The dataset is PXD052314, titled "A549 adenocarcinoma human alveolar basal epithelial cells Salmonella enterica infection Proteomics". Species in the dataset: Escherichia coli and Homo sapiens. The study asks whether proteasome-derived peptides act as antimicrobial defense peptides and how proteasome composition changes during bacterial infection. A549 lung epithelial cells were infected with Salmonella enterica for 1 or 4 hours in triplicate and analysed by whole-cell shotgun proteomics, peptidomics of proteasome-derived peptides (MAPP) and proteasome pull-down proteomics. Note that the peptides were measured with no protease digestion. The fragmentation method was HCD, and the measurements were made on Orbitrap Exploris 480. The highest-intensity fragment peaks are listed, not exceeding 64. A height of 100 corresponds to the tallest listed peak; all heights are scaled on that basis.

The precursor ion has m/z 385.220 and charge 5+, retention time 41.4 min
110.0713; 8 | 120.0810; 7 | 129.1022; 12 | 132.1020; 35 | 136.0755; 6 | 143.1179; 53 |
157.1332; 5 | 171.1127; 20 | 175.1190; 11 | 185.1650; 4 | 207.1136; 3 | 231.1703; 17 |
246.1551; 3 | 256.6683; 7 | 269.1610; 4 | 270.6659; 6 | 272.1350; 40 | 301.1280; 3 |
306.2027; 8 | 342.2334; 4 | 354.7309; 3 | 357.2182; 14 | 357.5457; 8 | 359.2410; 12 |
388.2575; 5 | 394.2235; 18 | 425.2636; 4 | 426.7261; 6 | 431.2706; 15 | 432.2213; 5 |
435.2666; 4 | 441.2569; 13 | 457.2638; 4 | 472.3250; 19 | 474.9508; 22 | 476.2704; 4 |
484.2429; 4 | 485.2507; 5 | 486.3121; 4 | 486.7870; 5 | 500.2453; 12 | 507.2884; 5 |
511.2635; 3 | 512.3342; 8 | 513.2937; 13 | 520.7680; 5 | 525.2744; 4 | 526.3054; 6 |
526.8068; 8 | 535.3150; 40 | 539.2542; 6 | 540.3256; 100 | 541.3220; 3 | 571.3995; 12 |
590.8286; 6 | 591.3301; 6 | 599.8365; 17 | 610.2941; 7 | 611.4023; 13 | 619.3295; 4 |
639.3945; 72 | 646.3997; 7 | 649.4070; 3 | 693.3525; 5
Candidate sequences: {"RDLDMEGRKIHVILAR": "very strong"}
Modified residues: none; Formula: C82H144N28O23S; Theoretical neutral mass: 1921.0680 Da; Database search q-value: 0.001; Species: Homo sapiens; Measured neutral mass: 1921.064 Da; Stretches of unproven order: R1-D2, G7-I10
Fragment annotation:
175.1190 → y(1)
246.1551 → y(2)
359.2410 → y(3)
472.3250 → y(4)
571.3995 → y(5)
354.7309 → y(6)++
388.2575 → y(10)+++
646.3997 → y(11)++
431.2706 → y(11)+++
474.9508 → y(12)+++
513.2937 → y(13)+++
272.1350 → b(2)
500.2453 → b(4)
110.0713 → imm. H